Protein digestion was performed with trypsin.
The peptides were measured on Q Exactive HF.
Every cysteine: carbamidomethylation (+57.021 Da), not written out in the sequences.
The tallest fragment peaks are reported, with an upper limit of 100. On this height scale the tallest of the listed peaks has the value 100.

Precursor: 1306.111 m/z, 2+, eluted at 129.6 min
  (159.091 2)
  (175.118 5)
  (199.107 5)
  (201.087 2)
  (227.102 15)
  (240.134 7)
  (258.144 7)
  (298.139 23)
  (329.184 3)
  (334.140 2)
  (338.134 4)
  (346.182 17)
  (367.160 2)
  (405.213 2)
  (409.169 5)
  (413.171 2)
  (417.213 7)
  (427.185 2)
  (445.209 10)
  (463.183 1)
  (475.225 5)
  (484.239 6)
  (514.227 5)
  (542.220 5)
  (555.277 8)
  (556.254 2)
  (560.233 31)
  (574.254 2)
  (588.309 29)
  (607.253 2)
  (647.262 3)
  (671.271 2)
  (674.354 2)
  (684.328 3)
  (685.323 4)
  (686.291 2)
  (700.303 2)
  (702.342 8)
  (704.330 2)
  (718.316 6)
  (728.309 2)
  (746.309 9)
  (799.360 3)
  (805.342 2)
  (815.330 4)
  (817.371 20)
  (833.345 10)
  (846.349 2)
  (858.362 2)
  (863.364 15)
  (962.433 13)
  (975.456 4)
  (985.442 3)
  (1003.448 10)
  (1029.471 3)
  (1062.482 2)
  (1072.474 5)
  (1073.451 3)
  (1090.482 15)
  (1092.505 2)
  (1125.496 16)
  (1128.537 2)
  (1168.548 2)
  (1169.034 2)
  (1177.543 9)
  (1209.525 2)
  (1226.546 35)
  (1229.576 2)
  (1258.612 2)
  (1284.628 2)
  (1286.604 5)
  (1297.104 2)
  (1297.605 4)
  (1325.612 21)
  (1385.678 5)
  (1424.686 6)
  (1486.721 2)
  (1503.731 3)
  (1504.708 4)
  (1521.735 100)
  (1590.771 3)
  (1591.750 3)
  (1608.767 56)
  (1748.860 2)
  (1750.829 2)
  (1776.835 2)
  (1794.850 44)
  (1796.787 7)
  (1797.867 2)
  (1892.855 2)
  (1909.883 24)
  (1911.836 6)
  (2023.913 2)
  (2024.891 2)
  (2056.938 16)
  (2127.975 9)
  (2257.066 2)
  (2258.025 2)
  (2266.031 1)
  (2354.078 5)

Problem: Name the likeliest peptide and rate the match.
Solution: KEPEAFDWSPVVTYVCDLEGNR (high, 99%)

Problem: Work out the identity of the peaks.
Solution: W immonium = 159.091 | y1 = 175.118 | internal EP-CO = 199.107 | internal EA = 201.087 | internal EP = 227.102 | b2-H2O = 240.134 | b2 = 258.144 | internal PEA = 298.139 | internal AFD = 334.140 | y3 = 346.182 | internal PEAF = 445.209 | internal EAFD = 463.183 | y4 = 475.225 | b4 = 484.239 | b5 = 555.277 | internal PEAFD = 560.233 | y5 = 588.309 | a6 = 674.354 | b6-H2O = 684.328 | b6-NH3 = 685.323 | b6 = 702.342 | y12-NH3 2+ = 704.330 | internal PEAFDW = 746.309 | b7-H2O = 799.360 | b7 = 817.371 | y7 = 863.364 | y8 = 962.433 | a8 = 975.456 | b8-H2O = 985.442 | b8 = 1003.448 | a9 = 1062.482 | b9-H2O = 1072.474 | b9-NH3 = 1073.451 | b9 = 1090.482 | y9 = 1125.496 | y20-NH3 2+ = 1169.034 | y20 2+ = 1177.543 | y10-NH3 = 1209.525 | y10 = 1226.546 | a11 = 1258.612 | b11 = 1286.604 | precursor-H2O 2+ = 1297.104 | precursor-NH3 2+ = 1297.605 | y11 = 1325.612 | b12 = 1385.678 | y12 = 1424.686 | b13 = 1486.721 | y13-H2O = 1503.731 | y13-NH3 = 1504.708 | y13 = 1521.735 | y14-NH3 = 1591.750 | y14 = 1608.767 | b15 = 1748.860 | y15-H2O = 1776.835 | y15 = 1794.850 | y16-NH3 = 1892.855 | y16 = 1909.883 | b17 = 2023.913 | y17 = 2056.938 | y18 = 2127.975 | b19 = 2266.031 | y20 = 2354.078

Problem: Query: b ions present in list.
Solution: b2, b4, b5, b6, b7, b8, b9, b11, b12, b13, b15, b17 and b19.

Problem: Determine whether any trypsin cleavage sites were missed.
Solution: The peptide has 1, after K1.

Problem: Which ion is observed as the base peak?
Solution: The ion observed at m/z 1521.735 is y13. It represents the last 13 residues (PVVTYVCDLEGNR), charge 1+.

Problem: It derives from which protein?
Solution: Nicotinamide N-methyltransferase (NNMT, P40261), residues 100 to 121.